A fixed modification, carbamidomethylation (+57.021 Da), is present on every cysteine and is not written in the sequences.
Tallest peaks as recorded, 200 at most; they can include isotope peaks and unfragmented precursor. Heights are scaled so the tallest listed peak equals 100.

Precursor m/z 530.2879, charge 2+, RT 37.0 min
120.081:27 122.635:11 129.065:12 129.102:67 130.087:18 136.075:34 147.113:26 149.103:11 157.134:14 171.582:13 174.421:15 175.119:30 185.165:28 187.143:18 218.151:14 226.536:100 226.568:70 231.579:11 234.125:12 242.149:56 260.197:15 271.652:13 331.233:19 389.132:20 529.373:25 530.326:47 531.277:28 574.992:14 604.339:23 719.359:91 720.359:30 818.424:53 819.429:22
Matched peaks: 129.065 is b2, 129.102 is y1-18, 130.087 is y1-17, 147.113 is y1, 218.151 is y2, 242.149 is b3, 331.233 is y3, 389.132 is DSDA internal, 604.339 is y6, 719.359 is y7, 720.359 is y7 isotope, 818.424 is y8, 819.429 is y8 isotope
Interpretation: GALVDSDALAK
Reliability: secure, 99%
Mods: none | Theoretical neutral mass: 1058.5608 Da | Mass error: +0.4 ppm | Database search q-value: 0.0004 | Observed mass: 1058.561 Da | Order not fixed by the main ion series: G1-A2, S6-A8

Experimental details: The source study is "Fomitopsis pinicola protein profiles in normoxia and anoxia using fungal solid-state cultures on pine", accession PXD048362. The biological material was derived from Fomitopsis pinicola. Protein digestion was performed with trypsin. Instrument: Orbitrap Exploris 480.